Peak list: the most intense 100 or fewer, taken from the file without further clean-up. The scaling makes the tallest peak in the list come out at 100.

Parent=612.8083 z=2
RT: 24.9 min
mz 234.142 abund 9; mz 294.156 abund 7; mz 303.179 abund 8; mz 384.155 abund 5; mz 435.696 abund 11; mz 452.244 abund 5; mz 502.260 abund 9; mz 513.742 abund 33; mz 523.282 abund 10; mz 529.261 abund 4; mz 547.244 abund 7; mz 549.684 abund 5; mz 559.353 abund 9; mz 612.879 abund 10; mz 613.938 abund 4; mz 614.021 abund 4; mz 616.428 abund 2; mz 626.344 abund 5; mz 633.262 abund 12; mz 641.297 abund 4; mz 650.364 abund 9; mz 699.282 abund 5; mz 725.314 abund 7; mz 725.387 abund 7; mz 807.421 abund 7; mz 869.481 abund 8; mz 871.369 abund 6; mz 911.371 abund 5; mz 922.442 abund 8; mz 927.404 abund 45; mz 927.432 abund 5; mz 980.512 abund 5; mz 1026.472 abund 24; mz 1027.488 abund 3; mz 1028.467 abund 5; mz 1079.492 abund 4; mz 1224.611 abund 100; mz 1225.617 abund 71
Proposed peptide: VVVGHWEDQR
Estimated confidence: very strong
PTMs: none; Monoisotopic mass: 1223.6047 Da; Bond coverage: 6 of 9; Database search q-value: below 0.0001; Protein match: L-arabinose isomerase (araA, A5FKW3); Taxon: Flavobacterium johnsoniae
Matched peaks:
1224.611 precursor
1225.617 precursor 13C
927.404 y7
513.742 y8^2+
1026.472 y8
435.696 y6^2+
303.179 y2
922.442 b8
547.244 y4
294.156 int(VGH)
807.421 b7

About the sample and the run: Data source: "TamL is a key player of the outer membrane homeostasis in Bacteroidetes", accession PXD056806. The biological source of the sample is Flavobacterium johnsoniae. Conditions of this sample: medium: CYE medium. Enzymatic digestion was performed using trypsin. The mass spectrometer used for acquisition was timsTOF Pro.